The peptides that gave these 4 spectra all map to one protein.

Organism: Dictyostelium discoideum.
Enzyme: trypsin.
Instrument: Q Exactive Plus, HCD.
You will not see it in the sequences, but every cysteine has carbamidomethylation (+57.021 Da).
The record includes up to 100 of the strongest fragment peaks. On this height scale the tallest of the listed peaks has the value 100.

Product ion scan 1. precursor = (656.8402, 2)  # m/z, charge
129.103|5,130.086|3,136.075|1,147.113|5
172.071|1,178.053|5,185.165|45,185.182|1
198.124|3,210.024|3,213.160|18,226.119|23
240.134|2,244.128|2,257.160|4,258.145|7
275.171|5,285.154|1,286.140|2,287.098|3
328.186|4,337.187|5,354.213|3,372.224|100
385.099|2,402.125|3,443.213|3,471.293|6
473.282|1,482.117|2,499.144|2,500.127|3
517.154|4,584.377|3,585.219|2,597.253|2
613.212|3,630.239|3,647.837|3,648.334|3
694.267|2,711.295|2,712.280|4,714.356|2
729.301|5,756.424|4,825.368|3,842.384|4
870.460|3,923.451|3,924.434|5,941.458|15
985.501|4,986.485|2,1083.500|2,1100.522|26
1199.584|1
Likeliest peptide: LVDDNGDLVPQK
Reliability: 99%
Next best: -
Assignments:
  147.113 y1 +K
  275.171 y2 +Q
  372.224 y3 +P
  471.293 y4 +V
  584.377 y5 +L
  756.424 y7 +GD
  870.460 y8 +N
  985.501 y9 +D
  1100.522 y10 +D
  1199.584 y11 +V
  213.160 b2 +LV
  328.186 b3 +D
  443.213 b4 +D
  729.301 b7 +NGD
  842.384 b8 +L
  941.458 b9 +V
  129.103 y1-H2O
  130.086 y1-NH3
  257.160 y2-H2O
  258.145 y2-NH3
  354.213 y3-H2O
  1083.500 y10-NH3
  597.253 b6-NH3
  711.295 b7-H2O
  712.280 b7-NH3
  825.368 b8-NH3
  923.451 b9-H2O
  924.434 b9-NH3
  185.165 a2
  647.837 parent-H2O++
  648.334 parent-NH3++
  172.071 NG internal
  198.124 PQ-CO internal
  226.119 PQ internal
  286.140 GDL internal
  287.098 DNG internal
  402.125 DDNG internal

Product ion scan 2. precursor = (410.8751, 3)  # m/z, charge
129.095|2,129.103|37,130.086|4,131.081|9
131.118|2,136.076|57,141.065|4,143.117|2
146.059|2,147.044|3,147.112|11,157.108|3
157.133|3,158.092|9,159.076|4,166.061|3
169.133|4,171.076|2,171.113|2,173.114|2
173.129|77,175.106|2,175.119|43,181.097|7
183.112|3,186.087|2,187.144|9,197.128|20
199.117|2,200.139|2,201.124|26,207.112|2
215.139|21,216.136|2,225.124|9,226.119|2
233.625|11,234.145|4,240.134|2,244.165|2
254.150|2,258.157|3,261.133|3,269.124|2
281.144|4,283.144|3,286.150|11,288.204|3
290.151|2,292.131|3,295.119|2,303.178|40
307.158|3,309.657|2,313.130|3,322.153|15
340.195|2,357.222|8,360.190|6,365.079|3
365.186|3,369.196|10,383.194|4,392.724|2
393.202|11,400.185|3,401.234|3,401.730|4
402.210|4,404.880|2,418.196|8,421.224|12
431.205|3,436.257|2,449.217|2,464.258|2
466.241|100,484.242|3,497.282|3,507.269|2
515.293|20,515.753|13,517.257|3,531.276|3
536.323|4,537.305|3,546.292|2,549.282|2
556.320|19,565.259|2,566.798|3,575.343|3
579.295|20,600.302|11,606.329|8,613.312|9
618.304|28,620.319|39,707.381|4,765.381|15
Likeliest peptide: SLKSDSFYQR
Reliability: 99%
Next best: -
Assignments:
  175.119 y1 +R
  303.178 y2 +Q
  466.241 y3 +Y
  233.625 y3++
  613.312 y4 +F
  307.158 y4++
  515.753 y8++
  201.124 b2 +SL
  531.276 b5 +KSD
  618.304 b6 +S
  309.657 b6++
  765.381 b7 +F
  383.194 b7++
  157.108 y1-H2O
  158.092 y1-NH3
  286.150 y2-NH3
  449.217 y3-NH3
  183.112 b2-H2O
  600.302 b6-H2O
  173.129 a2
  216.136 KS internal
  292.131 YQ internal
  418.196 KSDS internal
  136.076 immonium Y

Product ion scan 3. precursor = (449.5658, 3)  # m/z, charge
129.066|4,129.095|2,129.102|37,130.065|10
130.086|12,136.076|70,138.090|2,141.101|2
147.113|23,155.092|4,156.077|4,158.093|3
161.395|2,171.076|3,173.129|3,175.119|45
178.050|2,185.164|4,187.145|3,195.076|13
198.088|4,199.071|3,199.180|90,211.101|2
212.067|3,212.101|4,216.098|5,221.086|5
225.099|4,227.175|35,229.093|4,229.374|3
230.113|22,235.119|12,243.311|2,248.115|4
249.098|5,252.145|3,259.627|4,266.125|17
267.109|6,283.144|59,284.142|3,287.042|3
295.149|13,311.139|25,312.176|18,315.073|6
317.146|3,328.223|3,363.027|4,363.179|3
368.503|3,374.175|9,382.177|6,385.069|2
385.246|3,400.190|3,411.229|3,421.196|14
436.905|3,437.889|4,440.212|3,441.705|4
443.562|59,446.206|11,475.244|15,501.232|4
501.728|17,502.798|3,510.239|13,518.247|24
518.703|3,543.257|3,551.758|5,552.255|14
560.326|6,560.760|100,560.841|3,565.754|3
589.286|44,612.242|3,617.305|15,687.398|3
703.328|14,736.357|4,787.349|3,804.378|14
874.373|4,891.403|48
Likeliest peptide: LLTQSTNNYHR
Reliability: 99%
Next best: -
Assignments:
  175.119 y1 +R
  312.176 y2 +H
  475.244 y3 +Y
  589.286 y4 +N
  295.149 y4++
  703.328 y5 +N
  804.378 y6 +T
  891.403 y7 +S
  446.206 y7++
  510.239 y8++ +Q
  560.760 y9++ +T
  374.175 y9+++
  617.305 y10++ +L
  227.175 b2 +LL
  328.223 b3 +T
  158.093 y1-NH3
  787.349 y6-NH3
  874.373 y7-NH3
  501.232 y8-H2O++
  501.728 y8-NH3++
  551.758 y9-H2O++
  552.255 y9-NH3++
  199.180 a2
  443.562 parent-H2O+++
  198.088 QS-H2O internal
  212.101 TQ-H2O internal
  216.098 QS internal
  229.093 NN internal
  230.113 TQ internal
  317.146 TQS internal
  136.076 immonium Y

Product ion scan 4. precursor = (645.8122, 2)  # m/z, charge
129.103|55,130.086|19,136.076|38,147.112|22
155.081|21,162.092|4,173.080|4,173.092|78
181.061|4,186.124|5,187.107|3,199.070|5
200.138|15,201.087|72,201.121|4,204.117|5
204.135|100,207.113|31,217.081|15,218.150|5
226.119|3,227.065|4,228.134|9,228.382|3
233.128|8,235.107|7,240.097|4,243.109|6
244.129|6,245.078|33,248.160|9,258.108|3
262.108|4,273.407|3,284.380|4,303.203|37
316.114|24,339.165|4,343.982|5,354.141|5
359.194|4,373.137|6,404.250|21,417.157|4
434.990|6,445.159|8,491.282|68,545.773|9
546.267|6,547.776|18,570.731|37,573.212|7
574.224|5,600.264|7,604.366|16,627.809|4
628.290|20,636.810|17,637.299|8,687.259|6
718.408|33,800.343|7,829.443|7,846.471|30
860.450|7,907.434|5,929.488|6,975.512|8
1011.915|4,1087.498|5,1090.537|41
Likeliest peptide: AEDEQNISTVGK
Reliability: 99%
Next best: -
Assignments:
  147.112 y1 +K
  204.135 y2 +G
  303.203 y3 +V
  404.250 y4 +T
  491.282 y5 +S
  604.366 y6 +I
  718.408 y7 +N
  846.471 y8 +Q
  975.512 y9 +E
  1090.537 y10 +D
  545.773 y10++
  201.087 b2 +AE
  316.114 b3 +D
  445.159 b4 +E
  573.212 b5 +Q
  687.259 b6 +N
  800.343 b7 +I
  1087.498 b10 +STV
  129.103 y1-H2O
  130.086 y1-NH3
  186.124 y2-H2O
  187.107 y2-NH3
  829.443 y8-NH3
  173.092 a2
  636.810 parent-H2O++
  637.299 parent-NH3++
  200.138 NI-CO internal
  217.081 ED-CO internal
  227.065 ED-H2O internal
  228.134 NI internal
  240.097 EQ-H2O internal
  243.109 QN internal
  245.078 ED internal
  258.108 EQ internal
  373.137 DEQ internal

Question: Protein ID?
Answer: RCR-type E3 ubiquitin transferase (DDB_G0284853, Q54P29).